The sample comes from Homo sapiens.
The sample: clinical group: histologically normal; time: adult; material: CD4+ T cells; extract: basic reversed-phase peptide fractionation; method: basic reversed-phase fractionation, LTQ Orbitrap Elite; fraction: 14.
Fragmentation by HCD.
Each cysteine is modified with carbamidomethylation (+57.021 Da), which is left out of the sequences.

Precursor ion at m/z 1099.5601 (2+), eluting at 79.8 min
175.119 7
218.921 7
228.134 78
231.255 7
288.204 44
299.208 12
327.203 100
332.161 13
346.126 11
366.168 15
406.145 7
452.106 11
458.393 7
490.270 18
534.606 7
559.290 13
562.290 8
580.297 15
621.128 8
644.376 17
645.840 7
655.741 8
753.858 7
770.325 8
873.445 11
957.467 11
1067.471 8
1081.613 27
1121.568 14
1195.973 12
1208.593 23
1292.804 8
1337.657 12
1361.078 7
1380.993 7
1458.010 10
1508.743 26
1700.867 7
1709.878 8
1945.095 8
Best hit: [Carbamyl]-ALVYSITAQSTFNDLQDLR
Confidence: very high, 99%
Also possible: none found
PTMs: carbamylation on the N-terminus
Chemical formula: C96H152N26O33
Calculated mass: 2197.1015 Da
Error: +1.9 ppm
Matched intensity: 57%
Precursor neutral mass: 2197.106 Da
Peak assignments: 175.119 = y1; 228.134 = b2; 288.204 = y2; 299.208 = a3; 327.203 = b3; 490.270 = b4; 559.290 = b5-H2O; 644.376 = y5; 873.445 = y7; 1121.568 = y9; 1208.593 = y10; 1508.743 = y13